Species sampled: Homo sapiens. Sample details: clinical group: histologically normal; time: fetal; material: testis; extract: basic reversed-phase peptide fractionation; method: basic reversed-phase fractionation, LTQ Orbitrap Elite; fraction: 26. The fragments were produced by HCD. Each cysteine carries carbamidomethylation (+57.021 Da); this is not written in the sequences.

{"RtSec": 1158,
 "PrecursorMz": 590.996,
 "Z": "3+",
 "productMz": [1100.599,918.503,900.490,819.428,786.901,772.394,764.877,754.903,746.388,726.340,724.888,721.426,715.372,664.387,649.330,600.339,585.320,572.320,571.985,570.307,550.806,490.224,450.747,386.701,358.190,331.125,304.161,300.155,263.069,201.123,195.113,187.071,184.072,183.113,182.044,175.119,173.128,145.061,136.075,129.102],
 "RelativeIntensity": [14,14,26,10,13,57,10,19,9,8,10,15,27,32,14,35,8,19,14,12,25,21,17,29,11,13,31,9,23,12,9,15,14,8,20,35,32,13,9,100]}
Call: GSGELKVTVKGPKGEER
Reliability: secure
Could also be: none close
Mods: none; Theoretical neutral mass: 1769.9636 Da; Backbone bonds with an ion: 12 of 16; Protein's organism: Homo sapiens
Explained peaks:
175.119 → y1
304.161 → y2
490.224 → y4
715.372 → y6
358.190 → y6++
772.394 → y7
386.701 → y7++
900.490 → y8
450.747 → y8++
1100.599 → y10
550.806 → y10++
600.339 → y11++
664.387 → y12++
571.985 → y16+++
145.061 → b2
331.125 → b4
184.072 → b3-H2O
585.320 → parent-NH3+++
173.128 → int. VT-CO
183.113 → int. VT-H2O
187.071 → int. GE
201.123 → int. VT
300.155 → int. GEL
572.320 → y16+++ 13C